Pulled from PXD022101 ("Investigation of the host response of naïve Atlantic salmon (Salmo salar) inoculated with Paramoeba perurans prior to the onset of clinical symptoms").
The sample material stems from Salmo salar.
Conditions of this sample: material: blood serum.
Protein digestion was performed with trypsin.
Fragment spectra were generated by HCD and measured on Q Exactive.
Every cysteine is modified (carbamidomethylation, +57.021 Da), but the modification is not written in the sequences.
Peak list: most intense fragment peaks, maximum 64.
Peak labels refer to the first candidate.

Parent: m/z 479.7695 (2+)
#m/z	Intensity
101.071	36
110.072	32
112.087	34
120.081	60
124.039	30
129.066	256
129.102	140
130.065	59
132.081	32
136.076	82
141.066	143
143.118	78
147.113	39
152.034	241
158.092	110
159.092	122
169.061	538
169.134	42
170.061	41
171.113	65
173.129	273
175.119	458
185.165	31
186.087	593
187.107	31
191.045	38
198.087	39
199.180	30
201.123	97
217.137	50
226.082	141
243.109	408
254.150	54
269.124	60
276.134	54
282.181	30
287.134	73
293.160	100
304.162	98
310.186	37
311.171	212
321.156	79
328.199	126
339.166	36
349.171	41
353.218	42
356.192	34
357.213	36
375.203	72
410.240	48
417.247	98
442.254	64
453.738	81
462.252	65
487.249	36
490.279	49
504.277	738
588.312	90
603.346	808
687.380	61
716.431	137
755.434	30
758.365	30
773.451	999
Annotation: 101.071 Imm-Q; 112.087 Imm-R-17; 143.118 GL-28 internal; 158.092 a2; 169.061 b2-17; 171.113 GL internal; 173.129 SL-28 internal; 175.119 y1; 186.087 b2; 187.107 VS internal; 201.123 SL internal; 226.082 b3-17; 243.109 b3; 287.134 y2-17; 304.162 y2; 328.199 a4; 339.166 b4-17; 356.192 b4; 357.213 GLVS internal; 417.247 y3; 442.254 y8-18^2+; 487.249 y4-17; 504.277 y4; 603.346 y5; 716.431 y6; 773.451 y7
Assignment: GQGLVSLER
Estimated probability: 99%
Other possibilities: none
Chemical formula: C40H71N13O14
Intensity explained: 69%
Precursor neutral mass: 957.524 Da
Order not fixed by the main ion series: G1-Q2